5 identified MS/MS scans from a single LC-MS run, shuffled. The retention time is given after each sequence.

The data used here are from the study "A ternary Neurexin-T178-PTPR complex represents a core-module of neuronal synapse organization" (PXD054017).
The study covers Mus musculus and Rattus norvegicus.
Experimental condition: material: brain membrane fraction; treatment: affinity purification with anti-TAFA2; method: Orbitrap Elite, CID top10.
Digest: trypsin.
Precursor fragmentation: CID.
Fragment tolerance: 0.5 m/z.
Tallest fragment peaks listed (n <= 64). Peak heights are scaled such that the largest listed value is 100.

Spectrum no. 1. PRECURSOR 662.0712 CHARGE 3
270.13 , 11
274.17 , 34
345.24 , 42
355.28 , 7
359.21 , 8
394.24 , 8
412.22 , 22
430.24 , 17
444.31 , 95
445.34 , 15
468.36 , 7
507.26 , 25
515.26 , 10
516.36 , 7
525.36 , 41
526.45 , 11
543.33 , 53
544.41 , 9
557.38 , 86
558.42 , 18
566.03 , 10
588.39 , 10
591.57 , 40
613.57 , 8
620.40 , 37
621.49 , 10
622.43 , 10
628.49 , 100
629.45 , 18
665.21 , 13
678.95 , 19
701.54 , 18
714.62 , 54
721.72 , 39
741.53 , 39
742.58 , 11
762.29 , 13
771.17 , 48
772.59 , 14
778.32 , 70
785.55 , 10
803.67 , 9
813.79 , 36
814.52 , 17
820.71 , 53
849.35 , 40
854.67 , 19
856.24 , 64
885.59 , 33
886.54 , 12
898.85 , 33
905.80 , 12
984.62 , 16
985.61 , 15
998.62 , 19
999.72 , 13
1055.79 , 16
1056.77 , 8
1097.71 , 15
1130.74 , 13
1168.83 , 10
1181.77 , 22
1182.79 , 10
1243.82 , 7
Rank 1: STVAAIIFPVMILALVAVR
Probability: 0.99
Interpreted peaks: b3-H2O 270.13, y2 274.17, y3 345.24, b4 359.21, b5-H2O 412.22, b5 430.24, y4 444.31, y4+i 445.34, b6-H2O 525.36, b6-H2O+i 526.45, b6 543.33, b6+i 544.41, y5 557.38, y5+i 558.42, b11(2+) 566.03, y11(2+) 591.57, b12-H2O(2+) 613.57, b12(2+) 622.43, y6 628.49, y6+i 629.45, y12(2+) 665.21, b13(2+) 678.95, b14(2+) 714.62, y13(2+) 721.72, y7 741.53, y7+i 742.58, b15(2+) 771.17, y14(2+) 778.32, b8-H2O 785.55, y15(2+) 813.79, b16(2+) 820.71, y16(2+) 849.35, y8 854.67, b17(2+) 856.24, y17(2+) 898.85, b18(2+) 905.80, b11 1130.74, y11 1181.77, y11+i 1182.79, b12 1243.82
Recorded at 77.6 min

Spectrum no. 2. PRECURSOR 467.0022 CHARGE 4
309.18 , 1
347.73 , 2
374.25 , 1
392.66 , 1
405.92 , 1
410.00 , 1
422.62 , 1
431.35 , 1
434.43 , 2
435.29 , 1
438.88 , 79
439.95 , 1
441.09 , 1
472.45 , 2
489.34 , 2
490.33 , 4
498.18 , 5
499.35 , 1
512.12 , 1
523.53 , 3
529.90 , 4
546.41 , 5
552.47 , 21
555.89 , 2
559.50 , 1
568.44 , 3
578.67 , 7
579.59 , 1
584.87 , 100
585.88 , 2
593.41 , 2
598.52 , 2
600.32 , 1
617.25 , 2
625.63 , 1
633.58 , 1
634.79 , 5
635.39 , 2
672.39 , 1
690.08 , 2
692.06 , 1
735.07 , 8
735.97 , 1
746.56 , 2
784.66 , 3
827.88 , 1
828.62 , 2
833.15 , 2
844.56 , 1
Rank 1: IPSVSWHDVGGLQDVKK
Probability: 0.99
Interpreted peaks: y10(2+) 529.90, y15(3+) 552.47, b11(2+) 568.44, y16(3+) 584.87, y11(2+) 598.52, y5 617.25, y13(2+) 735.07, y14(2+) 784.66
Recorded at 52.4 min

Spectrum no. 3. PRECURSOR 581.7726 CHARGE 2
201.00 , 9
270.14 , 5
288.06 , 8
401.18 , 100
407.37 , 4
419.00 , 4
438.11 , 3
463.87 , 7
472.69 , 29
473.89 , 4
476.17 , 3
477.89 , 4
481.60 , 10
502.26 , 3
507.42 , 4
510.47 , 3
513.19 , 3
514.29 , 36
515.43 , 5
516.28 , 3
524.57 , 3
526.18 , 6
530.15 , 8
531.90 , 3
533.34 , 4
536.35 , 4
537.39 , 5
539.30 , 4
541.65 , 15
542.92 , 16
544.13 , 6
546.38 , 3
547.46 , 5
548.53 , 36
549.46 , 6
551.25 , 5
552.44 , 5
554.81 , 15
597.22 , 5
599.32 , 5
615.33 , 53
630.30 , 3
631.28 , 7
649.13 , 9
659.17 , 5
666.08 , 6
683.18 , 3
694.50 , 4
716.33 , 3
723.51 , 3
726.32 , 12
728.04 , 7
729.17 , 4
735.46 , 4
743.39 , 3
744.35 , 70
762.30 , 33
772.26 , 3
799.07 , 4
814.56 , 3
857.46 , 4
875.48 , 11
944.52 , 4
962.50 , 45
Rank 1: AESMETLPER
Probability: 0.99
Interpreted peaks: b2 201.00, b3-H2O 270.14, b3 288.06, y3 401.18, y8-H2O(2+) 472.69, y8(2+) 481.60, y4 514.29, y4+i 515.43, b5-H2O 530.15, y5-H2O 597.22, y5 615.33, b6-H2O 631.28, b6 649.13, y6-H2O 726.32, y6 744.35, b7 762.30, y7-H2O 857.46, y7 875.48, y8 962.50
Recorded at 33.9 min

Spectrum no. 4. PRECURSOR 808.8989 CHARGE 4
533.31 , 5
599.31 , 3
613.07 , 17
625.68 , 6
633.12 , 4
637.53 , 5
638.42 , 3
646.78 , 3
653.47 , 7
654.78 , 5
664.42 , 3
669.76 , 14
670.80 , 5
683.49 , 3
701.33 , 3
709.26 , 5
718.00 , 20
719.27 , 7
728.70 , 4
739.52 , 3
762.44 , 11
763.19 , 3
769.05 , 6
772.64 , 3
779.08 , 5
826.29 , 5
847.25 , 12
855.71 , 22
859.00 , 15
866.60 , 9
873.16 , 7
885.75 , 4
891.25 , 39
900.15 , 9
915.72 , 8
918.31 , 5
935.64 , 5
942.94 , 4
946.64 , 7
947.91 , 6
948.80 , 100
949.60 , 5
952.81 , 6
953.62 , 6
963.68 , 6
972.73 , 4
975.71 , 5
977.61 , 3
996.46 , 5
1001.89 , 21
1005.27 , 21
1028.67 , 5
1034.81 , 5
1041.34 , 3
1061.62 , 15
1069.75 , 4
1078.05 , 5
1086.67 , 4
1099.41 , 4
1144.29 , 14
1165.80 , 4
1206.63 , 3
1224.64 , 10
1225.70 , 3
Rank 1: DDSYRPIVDYIDAQFENYLQEELKIR
Probability: 0.99
Interpreted peaks: b10(2+) 613.07, b11(2+) 669.76, y11(2+) or b12-H2O(2+) 718.00, b13(2+) 762.44, y13(2+) 855.71, y21(3+) 866.60, y14(2+) 891.25, b15(2+) 900.15, y7 915.72, b8 946.64, y15(2+) 948.80, y24(3+) 1001.89, y16(2+) 1005.27, y8 1028.67, b9 1061.62, y17(2+) 1086.67, y18(2+) 1144.29, b10 1224.64, b10+i 1225.70
Recorded at 74.7 min

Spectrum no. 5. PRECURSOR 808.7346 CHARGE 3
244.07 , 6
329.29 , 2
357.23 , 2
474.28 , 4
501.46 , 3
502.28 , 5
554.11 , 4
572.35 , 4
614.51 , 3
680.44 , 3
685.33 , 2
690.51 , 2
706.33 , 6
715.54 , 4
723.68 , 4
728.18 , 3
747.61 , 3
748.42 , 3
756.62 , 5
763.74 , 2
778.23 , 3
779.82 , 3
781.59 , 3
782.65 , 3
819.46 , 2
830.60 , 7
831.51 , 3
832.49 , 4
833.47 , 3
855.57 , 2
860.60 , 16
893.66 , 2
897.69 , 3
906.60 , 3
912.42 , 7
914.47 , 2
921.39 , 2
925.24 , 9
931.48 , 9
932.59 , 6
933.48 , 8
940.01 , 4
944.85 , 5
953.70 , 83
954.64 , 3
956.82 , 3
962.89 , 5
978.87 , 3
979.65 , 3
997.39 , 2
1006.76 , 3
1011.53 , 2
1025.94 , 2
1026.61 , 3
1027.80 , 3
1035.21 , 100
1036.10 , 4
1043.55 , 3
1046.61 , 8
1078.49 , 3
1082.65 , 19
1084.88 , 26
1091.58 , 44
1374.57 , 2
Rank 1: KFVVQDDPNTSDFTDTISGIPK
Probability: 0.99
Interpreted peaks: y2 244.07, b4 474.28, y5 501.46, y6 614.51, y7 715.54, b13(2+) 747.61, y14(2+) 748.42, y8 830.60, y8+i 831.51, b7 832.49, b7+i 833.47, b15(2+) 855.57, y9-NH3 914.47, y9 931.48, y9+i 932.59, b17-H2O(2+) 953.70, b9 1043.55, y10 1078.49
Recorded at 61.2 min